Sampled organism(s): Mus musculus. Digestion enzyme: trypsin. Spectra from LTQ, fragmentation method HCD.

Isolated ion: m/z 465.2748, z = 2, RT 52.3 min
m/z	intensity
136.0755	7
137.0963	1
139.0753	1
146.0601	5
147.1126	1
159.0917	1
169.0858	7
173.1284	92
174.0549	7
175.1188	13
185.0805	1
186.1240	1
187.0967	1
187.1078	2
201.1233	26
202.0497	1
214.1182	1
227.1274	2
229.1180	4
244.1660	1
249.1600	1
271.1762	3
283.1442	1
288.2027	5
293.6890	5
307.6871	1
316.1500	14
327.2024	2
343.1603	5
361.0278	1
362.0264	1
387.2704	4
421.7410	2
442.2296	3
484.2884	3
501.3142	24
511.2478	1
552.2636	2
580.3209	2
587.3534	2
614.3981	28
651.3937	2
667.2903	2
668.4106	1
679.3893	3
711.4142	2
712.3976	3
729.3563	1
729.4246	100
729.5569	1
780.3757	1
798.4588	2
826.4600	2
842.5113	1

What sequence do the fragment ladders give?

Neutral precursor mass: 928.535 Da, from m/z 465.2748 at charge 2+.

Reading the y ions from the C-terminus, with water plus a proton (19.018) as the start:
y1 175.1188: +156.1010 = R
y2 288.2027: +113.0839 = L/I
y3 387.2704: +99.0677 = V
y4 501.3142: +114.0438 = N
y5 614.3981: +113.0839 = L/I
y6 729.4246: +115.0265 = D
y7 842.5113: +113.0867 = L/I
Subtracting the last y ion from MH+: 87.03 = S

Reading from the N-terminal end, the b series starts at a proton (1.007):
b2 201.1233: +200.1160 = possibly L/I + S, or T + V (order not shown)
b3 316.1500: +115.0267 = D

Assigned peptide SLDINVLR, theoretical mass 928.534 Da. Caveat: nothing in these steps tells L from I.

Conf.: very strong
Assignments: 175.12 is y1, 288.20 is y2, 387.27 is y3, 501.31 is y4, 614.40 is y5, 729.42 is y6, 842.51 is y7, 201.12 is b2, 316.15 is b3, 271.18 is y2-17, 484.29 is y4-17, 711.41 is y6-18, 712.40 is y6-17, 173.13 is a2, 186.12 is NV-28 internal, 214.12 is NV internal, 229.12 is LD internal, 327.20 is INV internal, 343.16 is DIN internal, 442.23 is DINV internal